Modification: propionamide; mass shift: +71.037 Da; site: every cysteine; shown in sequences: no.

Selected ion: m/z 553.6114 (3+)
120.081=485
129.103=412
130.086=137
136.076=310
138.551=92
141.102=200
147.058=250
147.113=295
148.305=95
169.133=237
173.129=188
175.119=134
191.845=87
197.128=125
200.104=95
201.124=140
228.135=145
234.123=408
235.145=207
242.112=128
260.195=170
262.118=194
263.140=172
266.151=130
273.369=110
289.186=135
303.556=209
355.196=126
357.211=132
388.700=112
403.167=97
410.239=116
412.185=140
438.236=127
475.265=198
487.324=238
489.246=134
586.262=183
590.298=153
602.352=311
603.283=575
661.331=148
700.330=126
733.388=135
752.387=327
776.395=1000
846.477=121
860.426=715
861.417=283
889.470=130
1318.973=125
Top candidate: NFINNPVAQADWAAK [probable]
PTMs: none
Chemical formula: C75H111N21O22
Calculated mass: 1657.8213 Da
Precursor mass error: -5.3 ppm
Intensity explained: 40%
Bonds covered: 10 of 14
Observed mass: 1657.812 Da
Labelled peaks: 120.081 = imm F, 129.103 = y1-H2O+, 130.086 = y1-NH3+, 147.113 = y1+, 201.124 = y2-NH3+, 234.123 = a2+, 262.118 = b2+, 289.186 = y3+, 475.265 = y4+, 489.246 = b4+, 586.262 = b5-NH3+, 590.298 = y5+, 603.283 = b5+, 661.331 = y6+, 700.330 = b6+, 860.426 = y8+

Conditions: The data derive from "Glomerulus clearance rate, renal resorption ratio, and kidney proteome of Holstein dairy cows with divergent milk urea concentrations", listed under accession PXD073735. Organism: Bos taurus. Sample details: strain: German Holstein; material: kidney cortex and medulla; medium: total mixed ration, 15% crude protein. Digestion: trypsin. Acquisition instrument: Q Exactive HF.